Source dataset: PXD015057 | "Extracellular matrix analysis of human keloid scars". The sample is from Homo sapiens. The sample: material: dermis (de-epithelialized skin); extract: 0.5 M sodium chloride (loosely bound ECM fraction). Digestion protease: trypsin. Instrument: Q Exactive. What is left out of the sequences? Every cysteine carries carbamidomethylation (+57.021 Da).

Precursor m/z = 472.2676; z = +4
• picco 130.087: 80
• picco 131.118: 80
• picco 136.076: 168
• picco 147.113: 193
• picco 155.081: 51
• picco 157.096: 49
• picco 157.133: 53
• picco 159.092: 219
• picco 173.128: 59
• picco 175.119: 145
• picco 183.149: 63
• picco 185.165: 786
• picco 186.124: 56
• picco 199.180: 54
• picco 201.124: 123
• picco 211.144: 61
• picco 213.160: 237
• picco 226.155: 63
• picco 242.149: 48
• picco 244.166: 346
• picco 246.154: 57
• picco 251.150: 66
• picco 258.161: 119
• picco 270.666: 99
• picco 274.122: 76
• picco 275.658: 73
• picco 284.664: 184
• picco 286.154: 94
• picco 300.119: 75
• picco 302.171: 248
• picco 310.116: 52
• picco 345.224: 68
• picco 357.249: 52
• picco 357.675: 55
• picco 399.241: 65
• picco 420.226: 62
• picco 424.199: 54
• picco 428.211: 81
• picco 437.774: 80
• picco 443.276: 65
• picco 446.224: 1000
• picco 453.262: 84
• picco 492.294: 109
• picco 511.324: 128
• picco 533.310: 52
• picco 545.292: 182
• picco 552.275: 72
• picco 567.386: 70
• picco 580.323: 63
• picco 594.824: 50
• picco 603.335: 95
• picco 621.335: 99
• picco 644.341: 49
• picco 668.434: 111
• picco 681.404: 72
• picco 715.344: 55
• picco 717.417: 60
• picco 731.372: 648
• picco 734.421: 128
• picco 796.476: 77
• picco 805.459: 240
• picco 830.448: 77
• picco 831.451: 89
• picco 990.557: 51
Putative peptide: LRGGSPLNTGKALEFVAR
Probability correct: 0.90
Alternatives: n/a
Elemental formula: C83H140N26O24
Calculated monoisotopic mass: 1885.0534 Da
Share of listed intensity explained: 16%
Bond coverage: 9 of 17
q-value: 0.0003
Protein's organism: Homo sapiens
Precursor neutral mass: 1885.041 Da
Order not shown by the fragments: L1-P6, N8-K11
Labelled peaks: 175.119 = y1 | 246.154 = y2 | 345.224 = y3 | 492.294 = y4 | 621.335 = y5 | 734.421 = y6 | 805.459 = y7 | 603.335 = y11^2+ | 284.664 = b6^2+ | 681.404 = b7 | 594.824 = y11-NH3^2+ | 275.658 = b6-H2O^2+